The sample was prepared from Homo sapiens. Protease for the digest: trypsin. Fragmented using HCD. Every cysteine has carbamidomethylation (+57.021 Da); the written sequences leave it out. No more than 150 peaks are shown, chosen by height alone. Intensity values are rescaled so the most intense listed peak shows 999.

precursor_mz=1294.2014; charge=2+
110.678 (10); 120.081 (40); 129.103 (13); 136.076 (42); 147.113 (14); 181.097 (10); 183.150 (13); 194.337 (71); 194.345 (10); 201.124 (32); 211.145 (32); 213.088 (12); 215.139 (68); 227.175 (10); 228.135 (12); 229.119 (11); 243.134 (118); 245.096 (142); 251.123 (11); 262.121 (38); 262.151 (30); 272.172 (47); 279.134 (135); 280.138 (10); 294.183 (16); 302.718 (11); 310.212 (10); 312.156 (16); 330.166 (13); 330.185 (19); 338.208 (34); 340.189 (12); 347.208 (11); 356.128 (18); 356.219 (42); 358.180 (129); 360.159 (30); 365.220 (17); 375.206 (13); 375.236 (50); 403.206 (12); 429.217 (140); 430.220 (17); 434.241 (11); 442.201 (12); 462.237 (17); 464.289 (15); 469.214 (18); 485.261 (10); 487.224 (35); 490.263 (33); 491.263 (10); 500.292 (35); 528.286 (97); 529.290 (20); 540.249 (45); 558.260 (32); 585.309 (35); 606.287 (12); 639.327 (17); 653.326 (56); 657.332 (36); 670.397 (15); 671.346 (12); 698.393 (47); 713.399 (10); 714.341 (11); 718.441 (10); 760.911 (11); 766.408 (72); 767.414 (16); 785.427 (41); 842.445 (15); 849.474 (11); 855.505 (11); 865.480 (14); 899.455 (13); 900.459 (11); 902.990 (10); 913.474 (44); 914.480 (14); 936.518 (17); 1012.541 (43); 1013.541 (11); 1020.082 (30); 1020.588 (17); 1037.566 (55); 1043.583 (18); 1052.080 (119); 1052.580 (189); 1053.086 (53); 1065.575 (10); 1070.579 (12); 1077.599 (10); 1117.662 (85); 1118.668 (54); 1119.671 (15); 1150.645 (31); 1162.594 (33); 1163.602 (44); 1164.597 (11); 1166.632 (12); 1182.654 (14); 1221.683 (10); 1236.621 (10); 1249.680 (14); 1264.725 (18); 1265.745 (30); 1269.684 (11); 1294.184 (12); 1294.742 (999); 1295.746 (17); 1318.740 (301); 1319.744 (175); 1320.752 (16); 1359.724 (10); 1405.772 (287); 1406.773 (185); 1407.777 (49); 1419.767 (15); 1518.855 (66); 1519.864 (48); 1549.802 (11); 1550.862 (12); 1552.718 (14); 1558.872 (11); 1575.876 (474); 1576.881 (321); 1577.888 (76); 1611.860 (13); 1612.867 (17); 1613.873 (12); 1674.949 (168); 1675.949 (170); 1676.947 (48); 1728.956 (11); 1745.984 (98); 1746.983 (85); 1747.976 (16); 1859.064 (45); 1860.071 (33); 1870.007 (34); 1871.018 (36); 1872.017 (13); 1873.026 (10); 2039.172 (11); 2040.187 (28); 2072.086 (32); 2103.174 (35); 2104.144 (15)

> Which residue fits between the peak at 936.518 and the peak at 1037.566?
A difference of 101.048 is observed; it matches threonine (T), residue mass 101.048.

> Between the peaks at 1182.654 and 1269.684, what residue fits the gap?
The spacing comes out at 87.030. That corresponds to serine (S), residue mass 87.032.

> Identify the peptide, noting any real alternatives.
ELLEPM[Oxidation]LAVGLSPALTAVLYDLSR
P(correct): 98%

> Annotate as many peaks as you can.
- y15, 1575.876
- y15 isotope, 1576.881
- y12, 1318.740
- y13, 1405.772
- y20++ isotope, 1052.580
- y13 isotope, 1406.773
- y12 isotope, 1319.744
- y16 isotope, 1675.949
- y16, 1674.949
- internal PM[Oxidation], 245.096
- internal PM[Oxidation]LA, 429.217
- internal PM[Oxidation]L, 358.180
- y20++, 1052.080
- b2, 243.134
- y17, 1745.984
- internal PM[Oxidation]LAV, 528.286
- y17 isotope, 1746.983
- y15 2nd isotope, 1577.888
- y6, 766.408
- a2, 215.139
- y14, 1518.855
- y5, 653.326
- y9, 1037.566
- y20++ 2nd isotope, 1053.086
- y3, 375.236
- y13 2nd isotope, 1407.777
- y14 isotope, 1519.864
- y16 2nd isotope, 1676.947
- y18, 1859.064
- b8, 913.474
- b9, 1012.541
- Y immonium, 136.076
- b3, 356.219
- internal PM[Oxidation]LAVG, 585.309
- y20, 2103.174
- internal LEPM[Oxidation], 487.224
- b3-H2O, 338.208
- y18 isotope, 1860.071
- y4, 490.263
- internal LS, 201.124
- y10, 1150.645
- y20-CH4SO++, 1020.082
- y2, 262.151
- y20-CH4SO isotope, 2040.187
- internal PM[Oxidation]LAV isotope, 529.290
- y8, 936.518
- internal PM[Oxidation]LA isotope, 430.220
- y20-CH4SO++ isotope, 1020.588
- y12 2nd isotope, 1320.752
- y6 isotope, 767.414
- y17 2nd isotope, 1747.976
- b14-H2O, 1419.767
- b11, 1182.654
- b8 isotope, 914.480
- y7, 865.480
- internal LEP, 340.189
- internal AVG, 228.135
- b15, 1550.862
- y20-CH4SO, 2039.172
- b9 isotope, 1013.541
- internal DL, 229.119
- y17-NH3, 1728.956
- b12, 1269.684
- b8-CH4SO, 849.474
- y4 isotope, 491.263
- b4, 485.261
- internal LL, 227.175
- y11, 1221.683

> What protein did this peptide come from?
Serine/threonine-protein kinase mTOR (MTOR, P42345), residues 503 to 526.